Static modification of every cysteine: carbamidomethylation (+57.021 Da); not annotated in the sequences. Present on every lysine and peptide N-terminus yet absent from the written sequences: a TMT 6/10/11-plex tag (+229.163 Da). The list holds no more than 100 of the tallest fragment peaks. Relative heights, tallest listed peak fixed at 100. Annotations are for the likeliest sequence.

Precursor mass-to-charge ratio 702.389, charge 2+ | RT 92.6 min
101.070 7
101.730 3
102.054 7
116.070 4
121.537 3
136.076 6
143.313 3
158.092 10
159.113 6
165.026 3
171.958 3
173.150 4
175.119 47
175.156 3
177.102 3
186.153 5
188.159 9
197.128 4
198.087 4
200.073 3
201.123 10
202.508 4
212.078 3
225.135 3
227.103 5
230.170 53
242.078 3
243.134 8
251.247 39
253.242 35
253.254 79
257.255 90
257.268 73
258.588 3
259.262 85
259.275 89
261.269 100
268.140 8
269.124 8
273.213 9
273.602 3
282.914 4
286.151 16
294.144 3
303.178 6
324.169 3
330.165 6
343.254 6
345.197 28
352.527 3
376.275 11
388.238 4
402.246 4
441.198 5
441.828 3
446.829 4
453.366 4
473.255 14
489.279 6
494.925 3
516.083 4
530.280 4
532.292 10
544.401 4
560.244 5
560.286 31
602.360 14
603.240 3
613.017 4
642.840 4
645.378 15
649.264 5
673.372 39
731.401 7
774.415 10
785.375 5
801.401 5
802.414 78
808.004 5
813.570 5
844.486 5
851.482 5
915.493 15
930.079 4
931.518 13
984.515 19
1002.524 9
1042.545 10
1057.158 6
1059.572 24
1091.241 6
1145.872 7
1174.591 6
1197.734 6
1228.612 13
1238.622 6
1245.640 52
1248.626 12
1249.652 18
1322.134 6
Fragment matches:
| m/z | ion |
|---|---|
| 175.119 | y1 |
| 303.178 | y2 |
| 402.246 | y3 |
| 489.279 | y4 |
| 602.360 | y5 |
| 731.401 | y6 |
| 844.486 | y7 |
| 931.518 | y8 |
| 1059.572 | y9 |
| 345.197 | b1 |
| 473.255 | b2 |
| 560.286 | b3 |
| 673.372 | b4 |
| 802.414 | b5 |
| 915.493 | b6 |
| 1002.524 | b7 |
| 158.092 | y1-NH3 |
| 286.151 | y2-NH3 |
| 1042.545 | y9-NH3 |
| 984.515 | b7-H2O |
| 532.292 | a3 |
| 645.378 | a4 |
| 774.415 | a5 |
| 330.165 | int. SLE |
| 101.070 | imm. Q |
| 102.054 | imm. E |
| 230.170 | tag ion |
Top hit: DQSLEISVQR
Assignment confidence: 99%
Mods: only the fixed ones | Calculated mass: 1402.7619 Da | Bond coverage: 9 of 9 | From protein: P-type Cu(+) transporter (MGAL_10B056274, A0A8B6BFN6) | Position in protein: 1405-1414 | Observed mass: 1402.763 Da | Order not fixed by the main ion series: none

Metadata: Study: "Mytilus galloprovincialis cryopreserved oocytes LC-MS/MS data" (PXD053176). The specimen is from Mytilus galloprovincialis. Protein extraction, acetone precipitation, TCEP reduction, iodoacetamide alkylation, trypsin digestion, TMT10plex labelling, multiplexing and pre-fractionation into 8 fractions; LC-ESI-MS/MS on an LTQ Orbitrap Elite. The sample: material: oocytes; multiplexed conditions: seawater control, DMSO 1.5 M, ethylene glycol 1.5 M, each cryoprotectant with flash freezing or monitored slow freezing; fraction: 2. Cleavage enzyme: trypsin. Spectrometer: LTQ Orbitrap Elite.